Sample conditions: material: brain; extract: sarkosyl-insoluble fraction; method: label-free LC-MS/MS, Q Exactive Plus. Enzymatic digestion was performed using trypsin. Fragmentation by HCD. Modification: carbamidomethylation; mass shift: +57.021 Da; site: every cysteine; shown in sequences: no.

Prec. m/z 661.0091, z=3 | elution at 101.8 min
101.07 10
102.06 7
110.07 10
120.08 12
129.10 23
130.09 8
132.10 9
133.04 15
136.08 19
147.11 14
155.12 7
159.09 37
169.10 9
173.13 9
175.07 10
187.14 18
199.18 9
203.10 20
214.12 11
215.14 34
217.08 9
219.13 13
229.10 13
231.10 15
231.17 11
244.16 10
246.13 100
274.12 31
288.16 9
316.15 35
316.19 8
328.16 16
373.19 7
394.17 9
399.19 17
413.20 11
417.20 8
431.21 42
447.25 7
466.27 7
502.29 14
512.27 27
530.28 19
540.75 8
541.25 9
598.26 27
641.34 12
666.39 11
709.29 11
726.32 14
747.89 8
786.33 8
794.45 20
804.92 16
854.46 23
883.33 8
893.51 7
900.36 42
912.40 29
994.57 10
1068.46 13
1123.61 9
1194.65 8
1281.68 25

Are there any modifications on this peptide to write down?
No, there is none to report.

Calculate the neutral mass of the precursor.
Take the m/z, subtract 1.00728, multiply what remains by 3, and you get 1980.005 Da.

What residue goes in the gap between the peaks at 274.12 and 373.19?
Delta = 99.07; match: valine (V) (residue mass 99.07).

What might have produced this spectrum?
CIVNNVSAETVQTVRYK - confident

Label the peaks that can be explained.
y1 +K	147.11
y3 +RY	466.27
y5 +TV	666.39
y6 +Q	794.45
y7 +V	893.51
y8 +T	994.57
y9 +E	1123.61
y10 +A	1194.65
y11 +S	1281.68
y11++	641.34
y13++ +NV	747.89
y14++ +N	804.92
y15++ +V	854.46
b2 +CI	274.12
b3 +V	373.19
y1-H2O	129.10
y1-NH3	130.09
a1	133.04
a2	246.13
internal-VNN	328.16
immonium Q	101.07
immonium E	102.06
immonium Y	136.08
Probably mixed in: KGCGYYGNPAWQGFCSK (3+), giving y3 394.17, y5 598.26, y6 726.32, b8 900.36, y7 912.40, b10 1068.46